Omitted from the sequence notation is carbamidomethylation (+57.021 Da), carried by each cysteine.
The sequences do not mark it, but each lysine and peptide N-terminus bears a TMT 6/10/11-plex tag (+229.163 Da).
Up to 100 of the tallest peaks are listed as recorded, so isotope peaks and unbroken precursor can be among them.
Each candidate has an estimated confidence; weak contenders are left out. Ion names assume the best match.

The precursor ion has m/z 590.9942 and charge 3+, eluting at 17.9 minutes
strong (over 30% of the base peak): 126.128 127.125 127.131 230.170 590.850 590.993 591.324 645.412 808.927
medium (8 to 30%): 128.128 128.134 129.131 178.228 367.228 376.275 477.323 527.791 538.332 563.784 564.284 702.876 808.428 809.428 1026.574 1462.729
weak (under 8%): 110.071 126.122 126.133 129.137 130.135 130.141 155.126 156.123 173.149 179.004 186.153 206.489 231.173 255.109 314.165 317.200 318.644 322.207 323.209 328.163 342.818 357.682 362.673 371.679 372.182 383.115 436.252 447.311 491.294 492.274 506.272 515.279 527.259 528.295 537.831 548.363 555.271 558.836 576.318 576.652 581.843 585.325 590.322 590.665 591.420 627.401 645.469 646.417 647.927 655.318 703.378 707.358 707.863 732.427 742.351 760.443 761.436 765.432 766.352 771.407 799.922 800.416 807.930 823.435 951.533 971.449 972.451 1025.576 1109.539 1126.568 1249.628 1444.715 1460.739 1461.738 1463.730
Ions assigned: 376.275: y1 | 477.323: y2 | 548.363: y3 | 645.412: y4 | 323.209: y4(2+) | 760.443: y5 | 558.836: y8(2+) | 702.876: y10(2+) | 367.228: b1 | 527.259: b2 | 655.318: b3 | 328.163: b3(2+) | 742.351: b4 | 371.679: b4(2+) | 506.272: b6(2+) | 1126.568: b7 | 563.784: b7(2+) | 627.401: y4-18 | 362.673: b4-18(2+) | 1109.539: b7-17 | 555.271: b7-17(2+) | 585.325: precursor-17(3+) | 590.993: precursor(3+) | 110.071: imm H | 230.170: tag ion | 126.122: reporter | 126.128: reporter | 126.133: reporter | 127.125: reporter | 127.131: reporter | 128.128: reporter | 128.134: reporter | 129.131: reporter | 129.137: reporter | 130.135: reporter | 130.141: reporter | 231.173: tag ion M+1 | 372.182: b4(2+) M+1 | 564.284: b7(2+) M+1 | 591.324: precursor(3+) M+1 | 646.417: y4 M+1 | 703.378: y10(2+) M+1
Suggested sequence: HCQSLRDPATK [high]
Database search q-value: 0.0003; Organism: Rattus norvegicus; Residues the ladder does not order: L5-R6

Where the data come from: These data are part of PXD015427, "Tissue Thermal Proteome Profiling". Sample origin: Rattus norvegicus. Cleavage enzyme: trypsin. Setup: Q Exactive, HCD.